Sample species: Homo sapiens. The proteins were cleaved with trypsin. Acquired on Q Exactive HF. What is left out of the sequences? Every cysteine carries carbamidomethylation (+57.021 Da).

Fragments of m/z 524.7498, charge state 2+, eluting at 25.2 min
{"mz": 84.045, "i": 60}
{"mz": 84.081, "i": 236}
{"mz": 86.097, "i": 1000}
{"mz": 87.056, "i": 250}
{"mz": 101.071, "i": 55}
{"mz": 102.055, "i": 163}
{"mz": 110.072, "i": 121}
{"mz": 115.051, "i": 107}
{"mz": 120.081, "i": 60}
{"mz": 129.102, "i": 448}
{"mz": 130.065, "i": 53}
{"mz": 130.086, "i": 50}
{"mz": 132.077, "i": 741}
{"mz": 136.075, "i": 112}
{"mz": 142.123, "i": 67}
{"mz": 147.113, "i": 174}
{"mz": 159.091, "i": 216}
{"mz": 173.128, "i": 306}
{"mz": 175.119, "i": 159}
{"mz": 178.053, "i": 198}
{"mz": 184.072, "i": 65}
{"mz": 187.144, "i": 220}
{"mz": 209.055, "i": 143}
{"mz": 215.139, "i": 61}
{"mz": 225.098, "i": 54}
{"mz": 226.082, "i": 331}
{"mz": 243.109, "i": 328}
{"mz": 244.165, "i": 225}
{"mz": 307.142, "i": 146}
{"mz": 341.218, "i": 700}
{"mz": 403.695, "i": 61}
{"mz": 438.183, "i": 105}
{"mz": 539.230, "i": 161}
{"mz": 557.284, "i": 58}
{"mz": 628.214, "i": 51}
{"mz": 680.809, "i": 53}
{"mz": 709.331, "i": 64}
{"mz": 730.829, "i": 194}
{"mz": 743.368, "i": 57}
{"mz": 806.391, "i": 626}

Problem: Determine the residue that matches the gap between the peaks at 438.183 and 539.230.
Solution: The gap amounts to 101.047; the matching residue is threonine (T) at residue mass 101.048.

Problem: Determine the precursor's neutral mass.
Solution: (m/z − 1.00728) × 2 = 1047.485 Da.

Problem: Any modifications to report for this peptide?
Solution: No, nothing to report.

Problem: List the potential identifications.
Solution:
1) NQPGLTMCK (confidence 0.99)

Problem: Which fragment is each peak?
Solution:
147.113 y1+
307.142 y2+
438.183 y3+
539.230 y4+
709.331 y6+
806.391 y7+
403.695 y7++
243.109 b2+
129.102 y1-H2O+
130.086 y1-NH3+
225.098 b2-H2O+
226.082 b2-NH3+
87.056 a1+
187.144 int(LT-CO)
215.139 int(LT)
84.045 immonium Q-NH3
84.081 immonium K-NH3
86.097 immonium L/I
101.071 immonium Q